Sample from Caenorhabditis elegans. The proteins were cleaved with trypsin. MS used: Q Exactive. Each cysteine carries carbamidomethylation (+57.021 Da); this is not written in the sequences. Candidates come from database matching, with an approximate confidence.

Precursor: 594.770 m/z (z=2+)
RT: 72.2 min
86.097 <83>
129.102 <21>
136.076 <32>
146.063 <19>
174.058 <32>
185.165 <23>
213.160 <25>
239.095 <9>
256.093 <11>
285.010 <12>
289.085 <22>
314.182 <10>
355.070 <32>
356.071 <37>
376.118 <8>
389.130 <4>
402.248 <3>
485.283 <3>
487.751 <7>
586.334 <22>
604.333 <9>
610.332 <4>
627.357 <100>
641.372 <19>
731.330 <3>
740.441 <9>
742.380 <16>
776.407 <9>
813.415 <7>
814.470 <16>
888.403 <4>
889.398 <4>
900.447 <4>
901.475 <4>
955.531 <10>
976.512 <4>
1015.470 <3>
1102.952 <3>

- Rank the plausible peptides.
  (+42.01)-MDSADPQLNR [near certain]

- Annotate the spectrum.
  {"402.248": "y3", "627.357": "y5", "314.182": "y5^2", "742.380": "y6", "813.415": "y7", "900.447": "y8", "1015.470": "y9", "174.058": "b1", "289.085": "b2", "376.118": "b3", "610.332": "y5-17", "146.063": "a1", "389.130": "int DSAD", "86.097": "imm L/I"}

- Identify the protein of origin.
  Mitochondrial import inner membrane translocase subunit Tim8 (ddp-1, Q9N408), residues 1 to 10.

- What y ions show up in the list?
  y3, y5, y6, y7, y8 and y9.

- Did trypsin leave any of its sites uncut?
  No missed cleavages.

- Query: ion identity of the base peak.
  m/z 627.357, ion y5, the last 5 residues (PQLNR), charge 1+.